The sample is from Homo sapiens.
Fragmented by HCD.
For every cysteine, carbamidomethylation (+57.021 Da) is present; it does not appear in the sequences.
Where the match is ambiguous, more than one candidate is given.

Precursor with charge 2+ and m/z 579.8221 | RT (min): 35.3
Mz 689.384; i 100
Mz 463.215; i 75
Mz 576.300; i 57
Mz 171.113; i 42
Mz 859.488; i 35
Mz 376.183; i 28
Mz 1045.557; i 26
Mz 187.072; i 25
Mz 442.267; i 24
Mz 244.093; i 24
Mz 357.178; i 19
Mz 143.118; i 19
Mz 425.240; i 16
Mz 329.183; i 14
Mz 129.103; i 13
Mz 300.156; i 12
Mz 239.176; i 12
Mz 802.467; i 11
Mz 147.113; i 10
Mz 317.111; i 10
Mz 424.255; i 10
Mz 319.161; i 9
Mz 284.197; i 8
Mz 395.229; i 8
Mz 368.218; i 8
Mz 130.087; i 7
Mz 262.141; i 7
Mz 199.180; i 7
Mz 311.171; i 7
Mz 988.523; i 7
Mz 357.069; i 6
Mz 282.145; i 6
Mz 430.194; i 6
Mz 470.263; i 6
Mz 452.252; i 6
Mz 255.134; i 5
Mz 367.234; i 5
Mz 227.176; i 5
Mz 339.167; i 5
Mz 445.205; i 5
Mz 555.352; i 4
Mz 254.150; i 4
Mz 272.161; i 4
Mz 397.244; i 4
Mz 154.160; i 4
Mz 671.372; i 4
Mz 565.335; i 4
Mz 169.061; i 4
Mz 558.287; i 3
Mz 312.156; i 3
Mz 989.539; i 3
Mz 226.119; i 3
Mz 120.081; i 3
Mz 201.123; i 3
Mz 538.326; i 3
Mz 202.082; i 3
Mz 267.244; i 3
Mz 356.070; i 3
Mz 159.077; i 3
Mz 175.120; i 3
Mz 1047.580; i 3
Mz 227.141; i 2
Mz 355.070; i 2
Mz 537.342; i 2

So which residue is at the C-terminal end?
Lysine (K).

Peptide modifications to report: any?
Nope.

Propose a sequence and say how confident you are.
LGEGILLSGGDK, probability 99%

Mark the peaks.
147.11 is y1, 262.14 is y2, 319.16 is y3, 376.18 is y4, 463.22 is y5, 576.30 is y6, 689.38 is y7, 802.47 is y8, 859.49 is y9, 988.52 is y10, 1045.56 is y11, 171.11 is b2, 300.16 is b3, 357.18 is b4, 470.26 is b5, 129.10 is y1-18, 130.09 is y1-17, 445.21 is y5-18, 558.29 is y6-18, 671.37 is y7-18, 282.15 is b3-18, 339.17 is b4-18, 452.25 is b5-18, 565.34 is b6-18, 143.12 is a2, 272.16 is a3, 329.18 is a4, 442.27 is a5, 159.08 is int GE-28, 169.06 is int GE-18, 187.07 is int GE, 199.18 is int IL-28, 201.12 is int LS, 202.08 is int SGG, 227.18 is int IL, 244.09 is int GEG, 284.20 is int GIL, 317.11 is int SGGD

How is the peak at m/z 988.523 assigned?
The ion at m/z 988.523 is y10, corresponding to the last 10 residues (EGILLSGGDK), charge 1+.